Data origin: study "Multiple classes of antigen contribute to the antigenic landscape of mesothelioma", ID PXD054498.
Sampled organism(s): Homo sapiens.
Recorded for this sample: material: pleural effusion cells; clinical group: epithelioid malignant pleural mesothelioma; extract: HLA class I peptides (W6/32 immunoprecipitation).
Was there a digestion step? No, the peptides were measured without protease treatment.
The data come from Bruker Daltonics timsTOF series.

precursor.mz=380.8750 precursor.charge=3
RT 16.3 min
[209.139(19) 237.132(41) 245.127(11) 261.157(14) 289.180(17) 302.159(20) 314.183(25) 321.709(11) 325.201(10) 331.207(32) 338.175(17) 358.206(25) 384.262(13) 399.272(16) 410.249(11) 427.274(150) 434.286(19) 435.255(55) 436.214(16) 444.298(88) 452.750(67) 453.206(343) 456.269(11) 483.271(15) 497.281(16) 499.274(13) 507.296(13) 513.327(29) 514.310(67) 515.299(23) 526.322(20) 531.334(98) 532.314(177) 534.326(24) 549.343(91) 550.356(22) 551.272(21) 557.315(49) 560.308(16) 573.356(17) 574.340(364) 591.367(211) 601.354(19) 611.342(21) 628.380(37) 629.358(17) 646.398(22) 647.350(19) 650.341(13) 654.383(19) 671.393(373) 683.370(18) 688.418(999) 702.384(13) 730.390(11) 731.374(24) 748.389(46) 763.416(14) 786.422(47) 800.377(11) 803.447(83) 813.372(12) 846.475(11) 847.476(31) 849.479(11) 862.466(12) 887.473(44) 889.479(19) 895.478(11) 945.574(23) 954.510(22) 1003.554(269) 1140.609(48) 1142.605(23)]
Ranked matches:
#1 HVTDPFIRR: high
Precursor mass error: -14.7 ppm
Cleavages seen: 6 of 8
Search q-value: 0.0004
From protein: WD and tetratricopeptide repeats protein 1 (WDTC1, Q8N5D0)
Position in protein: 28-36
Order not shown by the fragments: I7-R9
Ion assignments: 444.30 -> y3, 591.37 -> y4, 688.42 -> y5, 803.45 -> y6, 452.75 -> y7 2+, 1003.55 -> y8, 237.13 -> b2, 338.18 -> b3, 453.21 -> b4, 314.18 -> y2-NH3, 427.27 -> y3-NH3, 573.36 -> y4-H2O, 574.34 -> y4-NH3, 671.39 -> y5-NH3, 786.42 -> y6-NH3, 887.47 -> y7-NH3, 209.14 -> a2, 1140.61 -> precursor, 245.13 -> internal-PF, 261.16 -> internal-FI, 358.21 -> internal-PFI, 514.31 -> internal-PFIR